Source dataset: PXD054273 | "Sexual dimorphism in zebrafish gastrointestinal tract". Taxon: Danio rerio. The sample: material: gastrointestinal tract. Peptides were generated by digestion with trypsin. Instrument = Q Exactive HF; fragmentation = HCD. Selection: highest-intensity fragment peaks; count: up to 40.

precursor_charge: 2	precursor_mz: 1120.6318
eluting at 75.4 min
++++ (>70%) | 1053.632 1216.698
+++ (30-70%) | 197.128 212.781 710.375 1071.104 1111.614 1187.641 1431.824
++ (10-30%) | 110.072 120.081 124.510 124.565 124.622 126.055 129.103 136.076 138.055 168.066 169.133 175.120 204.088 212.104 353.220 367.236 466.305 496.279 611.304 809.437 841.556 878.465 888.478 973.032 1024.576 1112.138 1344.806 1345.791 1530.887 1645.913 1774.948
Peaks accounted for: 175.120 y1+ +R, 841.556 y7+, 1053.632 y9+ +PD, 1216.698 y10+ +Y, 1344.806 y11+ +K, 1431.824 y12+ +S, 1530.887 y13+ +V, 1645.913 y14+ +D, 1774.948 y15+ +E, 973.032 y17++ +GL, 1071.104 y19++ +PV, 197.128 b2+ +VP, 353.220 b4+ +VG, 466.305 b5+ +L, 710.375 b7+ +ED, 809.437 b8+ +V, 1024.576 b10+ +SK, 1187.641 b11+ +Y, 878.465 b9-H2O+, 169.133 a2+, 1111.614 parent-H2O++, 1112.138 parent-NH3++, 367.236 PVGL internal, 496.279 PVGLE internal, 611.304 PVGLED internal, 136.076 immonium Y
Possible identities: {"VPVGLEDVSKYPDLVVELLR": "secure"}
Elemental formula: C103H170N24O31
Precursor mass error: +1.2 ppm
Backbone bonds with an ion: 13 of 19
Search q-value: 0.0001
Protein match: Dipeptidase (dpep1, F1QFU9)
Measured neutral mass: 2239.249 Da
Order not shown by the fragments: P12-D13, L14-L19